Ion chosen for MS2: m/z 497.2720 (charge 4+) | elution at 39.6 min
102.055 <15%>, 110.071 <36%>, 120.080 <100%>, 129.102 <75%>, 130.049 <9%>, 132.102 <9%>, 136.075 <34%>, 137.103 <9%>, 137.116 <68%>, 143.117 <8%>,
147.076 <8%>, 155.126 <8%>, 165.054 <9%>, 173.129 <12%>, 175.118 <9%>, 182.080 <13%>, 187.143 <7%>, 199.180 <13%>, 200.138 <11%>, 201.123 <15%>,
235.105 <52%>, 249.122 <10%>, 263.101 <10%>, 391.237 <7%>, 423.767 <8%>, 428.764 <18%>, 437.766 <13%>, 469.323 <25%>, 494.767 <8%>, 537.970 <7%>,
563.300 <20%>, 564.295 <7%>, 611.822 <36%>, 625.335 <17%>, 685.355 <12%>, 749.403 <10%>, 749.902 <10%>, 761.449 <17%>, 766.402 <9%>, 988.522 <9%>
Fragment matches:
175.118 → y1
988.522 → y8
494.767 → y8++
563.300 → y9++
611.822 → y10++
685.355 → y11++
749.403 → y12++
263.101 → b2
766.402 → b13-H2O++
235.105 → a2
110.071 → Imm-H
120.080 → Imm-F
136.075 → Imm-Y
749.902 → y12++ 13C
Sequence: DFILKFPHSAHQKYVR
Certainty: very likely, 90%
Modifications: none; Monoisotopic mass: 1985.0636 Da; Mass error: -2.3 ppm; Intensity explained: 46%; Bonds covered: 7 of 15; Source protein: Large ribosomal subunit protein eL14 (RPL14, P50914); Location: 59-74; Taxon: Homo sapiens; Neutral mass: 1985.059 Da

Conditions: Source species: Homo sapiens. Fragmented by HCD.